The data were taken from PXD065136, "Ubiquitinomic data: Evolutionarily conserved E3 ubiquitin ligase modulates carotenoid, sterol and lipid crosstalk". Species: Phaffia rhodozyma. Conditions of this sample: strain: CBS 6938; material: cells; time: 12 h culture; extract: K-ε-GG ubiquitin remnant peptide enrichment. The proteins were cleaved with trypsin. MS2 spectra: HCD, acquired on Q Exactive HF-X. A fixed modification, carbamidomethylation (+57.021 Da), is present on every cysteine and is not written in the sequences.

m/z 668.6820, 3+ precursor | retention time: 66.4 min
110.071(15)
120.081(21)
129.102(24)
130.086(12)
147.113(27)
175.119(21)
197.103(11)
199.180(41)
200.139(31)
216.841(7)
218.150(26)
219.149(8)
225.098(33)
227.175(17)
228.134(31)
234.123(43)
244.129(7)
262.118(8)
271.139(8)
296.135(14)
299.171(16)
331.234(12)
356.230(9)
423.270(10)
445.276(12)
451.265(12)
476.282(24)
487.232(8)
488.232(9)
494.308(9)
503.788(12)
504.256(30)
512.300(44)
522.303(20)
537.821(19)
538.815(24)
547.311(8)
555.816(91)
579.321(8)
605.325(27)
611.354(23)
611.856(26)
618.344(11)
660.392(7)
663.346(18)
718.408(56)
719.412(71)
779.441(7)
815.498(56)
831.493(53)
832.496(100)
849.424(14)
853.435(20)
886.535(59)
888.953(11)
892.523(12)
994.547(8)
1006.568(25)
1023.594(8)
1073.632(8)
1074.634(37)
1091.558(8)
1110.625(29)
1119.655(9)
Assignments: y1 +K at 147.113, y10²⁺ at 522.303, y16²⁺ at 853.435, y17²⁺ +A at 888.953, b2 +NL at 228.134, b3 +A at 299.171, y1-H2O at 129.102, y1-NH3 at 130.086, a2 at 200.139
First choice: NLAPYGSEEATLSEGPLKK - 0.60
Measured neutral mass: 2003.024 Da